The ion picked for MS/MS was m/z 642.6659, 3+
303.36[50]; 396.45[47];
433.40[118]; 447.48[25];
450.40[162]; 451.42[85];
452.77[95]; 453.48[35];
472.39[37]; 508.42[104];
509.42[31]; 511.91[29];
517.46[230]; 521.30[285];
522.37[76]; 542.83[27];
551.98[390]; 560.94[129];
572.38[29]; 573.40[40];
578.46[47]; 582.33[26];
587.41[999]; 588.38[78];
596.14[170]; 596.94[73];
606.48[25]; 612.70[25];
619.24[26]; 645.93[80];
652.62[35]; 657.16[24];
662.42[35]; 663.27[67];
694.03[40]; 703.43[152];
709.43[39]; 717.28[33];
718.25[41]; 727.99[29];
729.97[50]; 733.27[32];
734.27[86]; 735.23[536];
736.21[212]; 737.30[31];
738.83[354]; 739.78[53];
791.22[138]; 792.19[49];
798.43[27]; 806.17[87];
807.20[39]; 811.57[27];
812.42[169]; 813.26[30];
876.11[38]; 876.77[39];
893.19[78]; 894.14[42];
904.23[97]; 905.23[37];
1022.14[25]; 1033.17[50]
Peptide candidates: {"[iTRAQ8plex]-QTEAGLESAVDAFQR": "99%"}
Modified residues: an iTRAQ 8-plex tag on the N-terminus
Theoretical neutral mass: 1924.9797 Da
Precursor mass error: -2.0 ppm
Backbone bonds with an ion: 11 of 14
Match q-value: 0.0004
Measured neutral mass: 1924.976 Da
Order taken from the database: Q1-E3, Q14-R15
Peak identities: 521.30: y4 | 735.23: y6 | 806.17: y7 | 893.19: y8 | 663.27: b3 | 734.27: b4 | 791.22: b5 | 904.23: b6 | 452.77: b6^2 | 517.46: b7^2 | 560.94: b8^2 | 596.14: b9^2 | 645.93: b10^2 | 703.43: b11^2 | 738.83: b12^2 | 812.42: b13^2 | 508.42: b7-H2O^2 | 551.98: b8-H2O^2 | 587.41: b9-H2O^2 | 522.37: y4 M+1 | 736.21: y6 M+1 | 792.19: b5 M+1 | 807.20: y7 M+1 | 894.14: y8 M+1 | 905.23: b6 M+1

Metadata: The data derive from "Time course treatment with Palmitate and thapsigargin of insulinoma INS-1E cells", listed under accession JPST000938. This sample is of Rattus rattus origin. Experimental condition: material: INS-1E insulinoma cells; strain: INS-1E. Proteolysis: trypsin. How were the spectra acquired? On LTQ Orbitrap Velos, using CID. Fragments were measured at unit resolution, so match them within 0.5 m/z.